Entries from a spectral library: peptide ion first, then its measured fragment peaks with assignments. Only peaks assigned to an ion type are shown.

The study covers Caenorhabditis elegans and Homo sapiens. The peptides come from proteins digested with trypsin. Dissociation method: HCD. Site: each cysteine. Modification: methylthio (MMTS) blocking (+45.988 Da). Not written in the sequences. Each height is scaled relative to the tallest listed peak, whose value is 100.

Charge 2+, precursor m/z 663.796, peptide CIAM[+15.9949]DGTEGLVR
175.119 31 y1
219.080 12 internal AM[+15.9949]
235.093 100 a2
263.071 4 internal M[+15.9949]D
263.088 29 b2
334.106 5 internal AM[+15.9949]D
334.126 11 b3
444.293 17 y4
573.334 13 y5
674.384 6 y6
731.404 42 y7
828.417 9 y8-H2O
846.430 53 y8
929.469 15 y9-CH4SO
993.465 10 y9
1000.505 39 y10-CH4SO
1064.508 21 y10
Assignment confidence: 99%